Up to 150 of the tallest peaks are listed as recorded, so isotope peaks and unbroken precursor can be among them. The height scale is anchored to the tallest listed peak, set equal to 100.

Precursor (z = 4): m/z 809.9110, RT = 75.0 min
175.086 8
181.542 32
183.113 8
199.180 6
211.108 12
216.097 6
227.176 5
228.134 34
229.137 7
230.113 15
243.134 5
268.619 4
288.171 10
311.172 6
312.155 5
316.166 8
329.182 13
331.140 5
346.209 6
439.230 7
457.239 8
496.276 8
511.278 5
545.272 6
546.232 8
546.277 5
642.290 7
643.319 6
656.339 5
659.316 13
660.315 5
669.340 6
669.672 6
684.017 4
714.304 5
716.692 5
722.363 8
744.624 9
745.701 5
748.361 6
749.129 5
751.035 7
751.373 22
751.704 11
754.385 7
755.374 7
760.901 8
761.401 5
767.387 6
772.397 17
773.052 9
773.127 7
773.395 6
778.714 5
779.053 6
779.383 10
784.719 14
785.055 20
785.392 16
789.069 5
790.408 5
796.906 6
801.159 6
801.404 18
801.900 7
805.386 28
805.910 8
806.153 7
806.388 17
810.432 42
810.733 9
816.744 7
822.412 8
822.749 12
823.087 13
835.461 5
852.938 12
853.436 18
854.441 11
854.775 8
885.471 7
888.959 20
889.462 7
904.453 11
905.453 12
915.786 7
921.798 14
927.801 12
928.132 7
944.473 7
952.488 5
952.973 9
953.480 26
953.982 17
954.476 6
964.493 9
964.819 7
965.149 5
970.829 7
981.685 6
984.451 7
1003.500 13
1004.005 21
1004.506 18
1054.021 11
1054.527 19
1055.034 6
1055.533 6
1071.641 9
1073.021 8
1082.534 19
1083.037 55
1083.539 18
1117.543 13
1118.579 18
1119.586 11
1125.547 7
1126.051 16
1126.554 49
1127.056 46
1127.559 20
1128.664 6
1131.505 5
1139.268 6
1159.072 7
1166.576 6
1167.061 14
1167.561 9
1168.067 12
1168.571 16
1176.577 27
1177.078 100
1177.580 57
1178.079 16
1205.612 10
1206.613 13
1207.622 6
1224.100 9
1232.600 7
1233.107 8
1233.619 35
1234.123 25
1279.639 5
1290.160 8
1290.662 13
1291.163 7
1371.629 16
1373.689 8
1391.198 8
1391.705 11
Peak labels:
496.276  y4
748.361  y6
805.386  y7
904.453  y8
1118.579  y10
1205.612  y11
852.938  y15^2
952.973  y17^2
1003.500  y18^2
669.340  y18^3
1054.021  y19^2
1082.534  y20^2
1126.051  y21^2
751.035  y21^3
1176.577  y22^2
784.719  y22^3
822.412  y23^3
228.134  b2
329.182  b3
457.239  b4
659.316  b5
772.397  b6
885.471  b7
944.473  y17-NH3^2
1117.543  y21-NH3^2
1224.100  y23-H2O^2
211.108  b2-NH3
311.172  b3-H2O
312.155  b3-NH3
439.230  b4-H2O
642.290  b5-NH3
754.385  b6-H2O
755.374  b6-NH3
545.272  internal TQW[+15.9949]L
546.232  internal NTQW[+15.9949]
229.137  b2 13C
660.315  b5 13C
669.672  y18^3 13C
773.395  b6 13C
785.055  y22^3 13C
785.392  y22^3 13C2
806.388  y7 13C
822.749  y23^3 13C
823.087  y23^3 13C2
853.436  y15^2 13C
905.453  y8 13C
1004.005  y18^2 13C
1004.506  y18^2 13C2
1054.527  y19^2 13C
1055.034  y19^2 13C2
1055.533  y19^2 13C3
1119.586  y10 13C
1206.613  y11 13C
1207.622  y11 13C2
Proposed sequence: INTQW[+15.9949]LLTSGTTEANAWKSTLVGHDTFTK
Confidence in the match: 0.75
Close rivals: other 0.25

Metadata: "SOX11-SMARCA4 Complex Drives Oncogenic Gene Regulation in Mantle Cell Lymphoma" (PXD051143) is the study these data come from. The biological material was derived from Homo sapiens. Experimental condition: strain: JVM2; material: nuclear protein extract; genotype: BioID2 only (control); treatment: doxycycline 0.1 ug/mL and biotin 50 uM; time: 24 h; extract: streptavidin pull-down of biotinylated proteins. Proteins were digested with trypsin. The fragmentation method was HCD, and the measurements were made on Orbitrap Fusion Lumos.